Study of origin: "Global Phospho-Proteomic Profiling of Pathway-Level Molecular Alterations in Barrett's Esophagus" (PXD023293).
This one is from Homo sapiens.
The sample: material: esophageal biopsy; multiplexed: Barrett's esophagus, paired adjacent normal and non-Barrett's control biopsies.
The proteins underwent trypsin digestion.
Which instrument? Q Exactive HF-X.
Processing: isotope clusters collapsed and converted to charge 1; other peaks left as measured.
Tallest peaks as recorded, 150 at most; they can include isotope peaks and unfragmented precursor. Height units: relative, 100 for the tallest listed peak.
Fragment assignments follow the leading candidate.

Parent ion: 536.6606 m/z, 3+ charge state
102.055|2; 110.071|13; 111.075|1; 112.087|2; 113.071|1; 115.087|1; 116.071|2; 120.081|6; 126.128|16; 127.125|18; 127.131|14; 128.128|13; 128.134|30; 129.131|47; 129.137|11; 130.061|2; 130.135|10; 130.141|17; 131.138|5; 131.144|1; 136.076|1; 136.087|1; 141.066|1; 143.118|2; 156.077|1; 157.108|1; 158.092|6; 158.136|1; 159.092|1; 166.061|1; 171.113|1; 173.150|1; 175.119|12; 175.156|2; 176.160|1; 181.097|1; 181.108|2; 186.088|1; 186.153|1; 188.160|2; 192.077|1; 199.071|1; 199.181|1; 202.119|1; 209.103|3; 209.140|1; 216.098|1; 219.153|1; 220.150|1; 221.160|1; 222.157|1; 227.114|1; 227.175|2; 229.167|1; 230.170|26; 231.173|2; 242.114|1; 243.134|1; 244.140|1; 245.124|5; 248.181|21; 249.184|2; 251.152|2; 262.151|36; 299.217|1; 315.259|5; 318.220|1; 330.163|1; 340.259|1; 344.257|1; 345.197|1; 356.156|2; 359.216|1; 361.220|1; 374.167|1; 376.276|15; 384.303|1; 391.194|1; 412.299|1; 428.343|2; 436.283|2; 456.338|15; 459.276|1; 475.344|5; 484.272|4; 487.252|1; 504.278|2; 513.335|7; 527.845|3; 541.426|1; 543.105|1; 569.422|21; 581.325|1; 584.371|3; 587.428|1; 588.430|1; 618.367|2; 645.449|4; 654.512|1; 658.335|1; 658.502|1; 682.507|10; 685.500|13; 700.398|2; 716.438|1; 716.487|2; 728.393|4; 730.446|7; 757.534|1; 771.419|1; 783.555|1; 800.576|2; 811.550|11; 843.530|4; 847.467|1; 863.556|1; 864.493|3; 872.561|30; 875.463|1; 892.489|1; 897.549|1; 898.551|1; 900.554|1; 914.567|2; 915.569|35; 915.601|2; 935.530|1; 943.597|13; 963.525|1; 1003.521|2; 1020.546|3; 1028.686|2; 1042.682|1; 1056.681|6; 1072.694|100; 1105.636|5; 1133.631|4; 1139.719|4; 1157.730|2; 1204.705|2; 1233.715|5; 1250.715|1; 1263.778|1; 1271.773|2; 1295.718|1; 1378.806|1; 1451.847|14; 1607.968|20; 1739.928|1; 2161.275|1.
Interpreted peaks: immonium R-NH3 112.087, immonium F 120.081, reporter 126.128, reporter 127.125, reporter 127.131, reporter 128.128, reporter 128.134, reporter 129.131, reporter 129.137, reporter 130.135, reporter 130.141, reporter 131.138, reporter 131.144, cleaved tag 230.170, cleaved tag iso1 231.173, b2++ 251.152, b1 345.197, y1 376.276, y2 475.344, b2-NH3 484.272, b3-NH3 581.325, y4 645.449, y5 716.487, b4-NH3 728.393, y6 863.556, a5 864.493, b5-NH3 875.463, b5 892.489, a6 935.530, b6 963.525, b7-NH3 1003.521, b7 1020.546, a8 1105.636, b8 1133.631, y9 1263.778, precursor 1607.968
Likeliest peptide: [TMT6plex]-DRPFFAGLVK[TMT6plex]
ID confidence: 0.90
Chemical formula: C71[13C]8H124N16[15N]2O17; Precursor error: -0.1 ppm; Cleavages seen: 8 of 9; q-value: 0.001; Stretches of unproven order: P3-F4